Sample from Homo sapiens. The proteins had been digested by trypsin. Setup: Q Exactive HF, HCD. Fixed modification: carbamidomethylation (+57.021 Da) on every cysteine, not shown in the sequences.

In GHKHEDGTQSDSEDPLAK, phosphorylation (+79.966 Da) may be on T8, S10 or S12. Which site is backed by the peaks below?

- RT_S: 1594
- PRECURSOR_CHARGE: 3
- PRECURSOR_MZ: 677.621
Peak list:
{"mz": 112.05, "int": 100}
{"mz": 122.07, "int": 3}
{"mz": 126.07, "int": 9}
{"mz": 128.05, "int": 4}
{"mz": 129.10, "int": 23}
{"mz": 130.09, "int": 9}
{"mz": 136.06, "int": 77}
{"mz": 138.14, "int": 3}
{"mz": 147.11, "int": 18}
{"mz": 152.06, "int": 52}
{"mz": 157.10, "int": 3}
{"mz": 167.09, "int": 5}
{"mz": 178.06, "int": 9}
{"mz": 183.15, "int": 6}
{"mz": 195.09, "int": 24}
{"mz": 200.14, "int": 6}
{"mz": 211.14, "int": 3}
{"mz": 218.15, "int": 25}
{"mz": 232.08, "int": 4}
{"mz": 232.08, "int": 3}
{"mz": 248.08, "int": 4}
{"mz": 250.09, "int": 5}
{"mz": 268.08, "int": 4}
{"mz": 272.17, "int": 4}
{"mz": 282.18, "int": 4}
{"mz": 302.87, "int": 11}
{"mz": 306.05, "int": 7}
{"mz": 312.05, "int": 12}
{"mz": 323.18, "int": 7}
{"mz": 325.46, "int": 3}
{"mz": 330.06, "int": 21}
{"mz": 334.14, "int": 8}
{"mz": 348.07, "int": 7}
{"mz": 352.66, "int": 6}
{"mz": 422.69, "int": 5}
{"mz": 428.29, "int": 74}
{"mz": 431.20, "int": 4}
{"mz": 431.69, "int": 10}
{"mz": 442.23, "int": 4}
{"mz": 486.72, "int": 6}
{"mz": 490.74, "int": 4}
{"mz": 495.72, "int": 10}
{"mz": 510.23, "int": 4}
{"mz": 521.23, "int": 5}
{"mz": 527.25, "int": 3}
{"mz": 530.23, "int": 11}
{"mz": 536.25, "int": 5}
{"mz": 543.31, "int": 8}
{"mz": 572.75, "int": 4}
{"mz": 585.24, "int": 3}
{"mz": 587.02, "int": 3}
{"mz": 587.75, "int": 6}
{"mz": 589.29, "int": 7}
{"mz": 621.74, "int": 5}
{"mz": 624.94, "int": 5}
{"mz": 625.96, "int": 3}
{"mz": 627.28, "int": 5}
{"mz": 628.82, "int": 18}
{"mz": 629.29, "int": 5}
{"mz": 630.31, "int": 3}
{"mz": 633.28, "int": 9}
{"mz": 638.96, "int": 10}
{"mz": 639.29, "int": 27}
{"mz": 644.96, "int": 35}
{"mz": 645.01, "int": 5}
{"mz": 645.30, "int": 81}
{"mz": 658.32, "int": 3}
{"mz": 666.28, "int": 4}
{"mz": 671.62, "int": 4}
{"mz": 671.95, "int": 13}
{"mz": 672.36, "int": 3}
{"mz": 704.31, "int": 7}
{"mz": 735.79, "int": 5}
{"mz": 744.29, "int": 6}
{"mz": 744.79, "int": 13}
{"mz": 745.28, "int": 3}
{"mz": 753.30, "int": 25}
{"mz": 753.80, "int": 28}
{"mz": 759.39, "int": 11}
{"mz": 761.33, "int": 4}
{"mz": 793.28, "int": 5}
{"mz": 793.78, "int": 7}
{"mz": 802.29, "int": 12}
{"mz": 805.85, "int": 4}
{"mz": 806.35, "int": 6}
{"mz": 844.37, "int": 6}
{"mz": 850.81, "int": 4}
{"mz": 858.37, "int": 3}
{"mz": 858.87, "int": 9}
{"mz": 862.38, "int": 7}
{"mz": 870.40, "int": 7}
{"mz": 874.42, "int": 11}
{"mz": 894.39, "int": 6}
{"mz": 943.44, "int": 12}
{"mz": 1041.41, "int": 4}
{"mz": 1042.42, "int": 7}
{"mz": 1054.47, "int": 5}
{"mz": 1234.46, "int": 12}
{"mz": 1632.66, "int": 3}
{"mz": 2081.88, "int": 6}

ion(s): b8^2 at 431.69, b9^2 at 495.72 and b8 at 862.38 | fits: S10 | does not fit: T8. A fit to y7 at 759.39 and y8 at 874.42 is obtained with S10 and not with S12. Site: S10. Peptide: GHKHEDGTQS(+79.97)DSEDPLAK.

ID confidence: secure, 99%
What each peak is:
y4: 428.29
precursor-98^3: 644.96
b14-98^2 iso1: 753.80
b14-98^2: 753.30
y2: 218.15
b2: 195.09
y1-18: 129.10
y1: 147.11
precursor-17^3: 671.95
b14^2: 802.29
y9-98: 943.44
b10-98^2: 530.23
y7: 759.39
y8: 874.42
b8^2: 431.69
b9^2: 495.72
y1-17: 130.09
y5: 543.31
b8: 862.38
b3: 323.18
b5: 589.29
b14-18^2 iso1: 793.78
b6: 704.31
b8-18: 844.37
b6^2: 352.66
y15-98^2 iso1: 806.35
b11-98^2: 587.75
b9-18^2: 486.72
y2-18: 200.14
b14-18^2: 793.28
b8-18^2: 422.69
y10-98^2: 536.25
a2: 167.09
y15-98^2: 805.85
b15^2: 850.81
b4-18: 442.23
b7: 761.33
y9: 1041.41
precursor-18^3: 671.62
int. KHED: 510.23
int. PLA: 282.18
b16-98^2: 858.37
y6: 672.36
y10^2: 585.24